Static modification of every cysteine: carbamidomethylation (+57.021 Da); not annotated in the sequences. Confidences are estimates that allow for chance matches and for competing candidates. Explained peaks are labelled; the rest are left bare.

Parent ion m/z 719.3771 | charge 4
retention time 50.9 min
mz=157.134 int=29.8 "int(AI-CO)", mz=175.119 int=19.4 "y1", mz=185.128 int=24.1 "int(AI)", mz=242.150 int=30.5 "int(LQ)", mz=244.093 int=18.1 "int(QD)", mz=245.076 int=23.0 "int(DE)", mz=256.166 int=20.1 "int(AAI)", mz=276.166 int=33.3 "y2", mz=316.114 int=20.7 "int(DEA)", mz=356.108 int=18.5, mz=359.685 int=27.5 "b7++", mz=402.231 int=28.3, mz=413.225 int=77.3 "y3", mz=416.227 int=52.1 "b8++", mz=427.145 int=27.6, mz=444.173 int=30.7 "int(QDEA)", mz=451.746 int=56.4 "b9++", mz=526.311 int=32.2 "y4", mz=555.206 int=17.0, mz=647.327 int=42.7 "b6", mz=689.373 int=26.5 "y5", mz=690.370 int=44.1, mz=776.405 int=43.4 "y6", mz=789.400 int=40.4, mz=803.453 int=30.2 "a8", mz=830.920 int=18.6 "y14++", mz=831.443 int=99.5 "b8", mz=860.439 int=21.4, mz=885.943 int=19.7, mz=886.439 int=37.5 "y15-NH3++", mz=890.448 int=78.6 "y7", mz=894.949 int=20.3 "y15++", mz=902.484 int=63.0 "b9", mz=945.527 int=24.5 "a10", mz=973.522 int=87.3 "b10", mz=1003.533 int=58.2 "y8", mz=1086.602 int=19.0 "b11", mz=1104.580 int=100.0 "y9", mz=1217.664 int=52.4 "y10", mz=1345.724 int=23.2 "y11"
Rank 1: SFRNAAAIAALQDEAQLTLNSYIHTR [high, 99%]
Molecular formula: C125H200N38O40
Monoisotopic mass: 2873.4784 Da
Mass error: +0.3 ppm
Bonds covered: 18 of 25
Precursor neutral mass: 2873.479 Da

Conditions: Experimental condition: run type: standard. Fragmentation type: HCD. Source: synthetic peptides.